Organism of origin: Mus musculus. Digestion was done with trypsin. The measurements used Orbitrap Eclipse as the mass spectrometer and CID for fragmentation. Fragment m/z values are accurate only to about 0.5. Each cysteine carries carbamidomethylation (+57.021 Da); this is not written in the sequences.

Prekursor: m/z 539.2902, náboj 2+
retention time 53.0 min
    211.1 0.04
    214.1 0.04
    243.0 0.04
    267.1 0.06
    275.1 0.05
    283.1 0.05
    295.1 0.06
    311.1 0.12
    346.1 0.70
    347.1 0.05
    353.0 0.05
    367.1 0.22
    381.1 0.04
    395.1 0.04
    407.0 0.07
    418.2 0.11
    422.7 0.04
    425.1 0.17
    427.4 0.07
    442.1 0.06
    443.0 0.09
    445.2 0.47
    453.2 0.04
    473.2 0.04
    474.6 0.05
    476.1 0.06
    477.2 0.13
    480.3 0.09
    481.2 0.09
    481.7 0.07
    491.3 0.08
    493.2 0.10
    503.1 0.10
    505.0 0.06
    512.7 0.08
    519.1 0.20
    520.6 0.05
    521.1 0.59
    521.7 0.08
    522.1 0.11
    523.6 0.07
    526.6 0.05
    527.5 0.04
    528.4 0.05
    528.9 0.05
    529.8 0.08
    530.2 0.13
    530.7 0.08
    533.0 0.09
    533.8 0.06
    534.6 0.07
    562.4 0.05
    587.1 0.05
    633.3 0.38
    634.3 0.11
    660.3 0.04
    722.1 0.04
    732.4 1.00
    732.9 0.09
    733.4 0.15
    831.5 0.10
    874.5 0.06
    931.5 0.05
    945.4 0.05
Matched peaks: {"y3 +AAN": 275.1, "y4 +A": 346.1, "y5 +V": 445.2, "y9": 831.5, "b4": 491.3, "b5 +A": 562.4, "b6 +A": 633.3, "b7 +V": 732.4, "b9 +AA": 874.5, "b10 +A": 945.4, "b4-H2O": 473.2, "p-H2O^2": 530.2, "b6+i": 634.3}
Assignment: FVPFAAVAAAN
ID confidence: confident
PTMs: none
Calculated monoisotopic mass: 1076.5655 Da
Share of listed intensity explained: 42%
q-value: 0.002
Observed mass: 1076.566 Da
Residues whose order the peaks leave open: F1-V2, P3-F4